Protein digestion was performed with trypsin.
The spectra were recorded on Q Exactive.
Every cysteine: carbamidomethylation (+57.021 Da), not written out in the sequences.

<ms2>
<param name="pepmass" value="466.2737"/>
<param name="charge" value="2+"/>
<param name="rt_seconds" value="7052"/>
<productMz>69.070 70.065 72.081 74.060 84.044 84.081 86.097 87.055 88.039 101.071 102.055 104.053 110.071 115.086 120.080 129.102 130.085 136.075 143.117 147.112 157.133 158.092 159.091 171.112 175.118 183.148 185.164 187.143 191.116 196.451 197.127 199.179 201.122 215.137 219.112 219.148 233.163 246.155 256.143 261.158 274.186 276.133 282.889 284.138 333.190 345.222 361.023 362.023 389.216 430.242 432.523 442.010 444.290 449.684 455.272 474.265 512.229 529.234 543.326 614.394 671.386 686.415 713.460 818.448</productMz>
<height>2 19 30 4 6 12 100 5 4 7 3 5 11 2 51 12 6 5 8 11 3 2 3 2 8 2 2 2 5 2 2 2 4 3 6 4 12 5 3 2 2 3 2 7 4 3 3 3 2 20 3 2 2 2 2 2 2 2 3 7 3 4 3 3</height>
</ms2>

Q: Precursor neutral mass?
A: Take the m/z, subtract 1.00728, multiply what remains by 2, and you get 930.533 Da.

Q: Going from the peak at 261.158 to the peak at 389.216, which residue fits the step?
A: For a gap of 128.058, the match is glutamine (Q), with residue mass 128.059.

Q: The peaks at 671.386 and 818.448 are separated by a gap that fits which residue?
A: Spacing 147.062 -> phenylalanine (F), residue mass 147.068.

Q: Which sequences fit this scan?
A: LFQIPWK
Match confidence: 95%

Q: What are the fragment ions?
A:
  70.065 immonium P
  84.044 immonium Q-NH3
  84.081 immonium K-NH3
  86.097 immonium L/I
  101.071 immonium Q
  120.080 immonium F
  129.102 y1-H2O
  130.085 y1-NH3
  147.112 y1
  159.091 immonium W
  233.163 a2
  256.143 int PW-CO
  261.158 b2
  276.133 int FQ
  284.138 int PW
  333.190 y2
  389.216 b3
  430.242 y3
  543.326 y4
  671.386 y5
  818.448 y6